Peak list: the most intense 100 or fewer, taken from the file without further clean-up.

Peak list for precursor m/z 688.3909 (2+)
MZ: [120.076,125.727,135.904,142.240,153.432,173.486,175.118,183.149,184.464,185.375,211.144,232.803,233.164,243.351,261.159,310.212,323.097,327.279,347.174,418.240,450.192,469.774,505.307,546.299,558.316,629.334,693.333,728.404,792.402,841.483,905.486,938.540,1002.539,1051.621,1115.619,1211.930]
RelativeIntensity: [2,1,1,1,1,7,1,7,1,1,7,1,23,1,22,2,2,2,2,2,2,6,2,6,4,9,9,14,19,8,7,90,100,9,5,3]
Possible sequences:
#1 FLLPLVM(+15.99)QGVSR	very strong, 99%
Modified residues: oxidation on M7 | Calculated monoisotopic mass: 1374.7693 Da | Share of listed intensity explained: 91% | Backbone bonds with an ion: 8 of 11 | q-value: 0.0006 | Taxon: Homo sapiens
What each peak is: 175.118 y1+, 183.149 internal LP-CO, 211.144 internal LP, 233.164 a2+, 261.159 b2+, 310.212 internal PLV, 347.174 y6++, 418.240 y4+, 546.299 y5+, 558.316 y10++, 629.334 y6-CH4SO+, 693.333 y6+, 728.404 y7-CH4SO+, 792.402 y7+, 841.483 y8-CH4SO+, 905.486 y8+, 938.540 y9-CH4SO+, 1002.539 y9+, 1051.621 y10-CH4SO+, 1115.619 y10+

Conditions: The sample is from Homo sapiens. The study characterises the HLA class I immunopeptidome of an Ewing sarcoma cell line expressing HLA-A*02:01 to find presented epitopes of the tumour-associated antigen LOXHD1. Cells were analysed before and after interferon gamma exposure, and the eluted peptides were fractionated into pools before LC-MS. Protease: none. Source instrument: Orbitrap Fusion.